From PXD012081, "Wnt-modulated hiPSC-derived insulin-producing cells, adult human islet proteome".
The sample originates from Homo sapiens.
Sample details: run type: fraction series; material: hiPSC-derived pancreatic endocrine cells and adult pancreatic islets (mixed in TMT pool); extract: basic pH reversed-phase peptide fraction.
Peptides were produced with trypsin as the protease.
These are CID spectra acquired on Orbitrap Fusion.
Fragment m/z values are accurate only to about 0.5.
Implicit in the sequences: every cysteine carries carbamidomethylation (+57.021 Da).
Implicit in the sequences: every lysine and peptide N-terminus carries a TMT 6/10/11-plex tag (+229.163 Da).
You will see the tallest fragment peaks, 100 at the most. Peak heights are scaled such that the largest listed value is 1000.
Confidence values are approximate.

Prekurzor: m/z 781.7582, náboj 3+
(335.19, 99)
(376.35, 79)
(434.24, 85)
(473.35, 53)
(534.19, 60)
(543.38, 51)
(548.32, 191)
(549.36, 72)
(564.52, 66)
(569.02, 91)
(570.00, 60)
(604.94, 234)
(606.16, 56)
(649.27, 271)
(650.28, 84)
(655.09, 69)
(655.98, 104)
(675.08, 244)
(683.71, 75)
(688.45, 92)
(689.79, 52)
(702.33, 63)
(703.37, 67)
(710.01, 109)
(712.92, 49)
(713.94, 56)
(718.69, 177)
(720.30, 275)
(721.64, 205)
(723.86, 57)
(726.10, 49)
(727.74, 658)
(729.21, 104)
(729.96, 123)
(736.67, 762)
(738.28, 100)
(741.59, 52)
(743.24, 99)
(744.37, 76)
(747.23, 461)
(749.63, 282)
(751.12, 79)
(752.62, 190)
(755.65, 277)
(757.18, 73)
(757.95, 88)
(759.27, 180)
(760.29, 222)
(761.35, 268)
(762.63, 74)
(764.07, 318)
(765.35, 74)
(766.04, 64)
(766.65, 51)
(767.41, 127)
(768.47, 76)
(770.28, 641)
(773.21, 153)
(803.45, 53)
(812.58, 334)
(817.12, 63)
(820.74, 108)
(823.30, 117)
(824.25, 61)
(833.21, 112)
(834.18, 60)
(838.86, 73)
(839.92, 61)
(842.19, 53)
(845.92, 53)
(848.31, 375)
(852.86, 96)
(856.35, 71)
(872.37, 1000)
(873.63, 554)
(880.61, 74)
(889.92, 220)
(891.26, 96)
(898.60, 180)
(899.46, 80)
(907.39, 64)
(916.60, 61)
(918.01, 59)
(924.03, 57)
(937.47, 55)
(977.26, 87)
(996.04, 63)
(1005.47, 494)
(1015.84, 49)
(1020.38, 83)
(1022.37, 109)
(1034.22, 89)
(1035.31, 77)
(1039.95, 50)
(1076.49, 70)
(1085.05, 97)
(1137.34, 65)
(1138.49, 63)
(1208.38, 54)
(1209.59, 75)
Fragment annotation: 335.19: y2, 434.24: y3, 548.32: y4, 649.27: y5, 720.30: y6, 833.21: y7, 977.26: y9, 736.67: y15^2+, 543.38: b3, 759.27: b5, 872.37: b6, 604.94: b10^2+, 727.74: b13^2+, 812.58: b15^2+, 848.31: b16^2+, 898.60: b17^2+, 1005.47: b19^2+, 1085.05: b20^2+, 702.33: y6-18, 675.08: b12-18^2+, 747.23: b14-18^2+, 549.36: y4 isotope, 650.28: y5 isotope, 834.18: y7 isotope
Sequences that fit:
#1 TVLSELPPAATGSGLATNVCR	0.99
PTMs: only the fixed ones; Calculated monoisotopic mass: 2342.2467 Da; Bonds covered: 13 of 20; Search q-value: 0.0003; Source protein: Cullin-associated NEDD8-dissociated protein 2 (CAND2, O75155); Position in protein: 112-132; Organism: Homo sapiens; Order taken from the database: T1-L3, S4-E5, P7-A10, T11-G12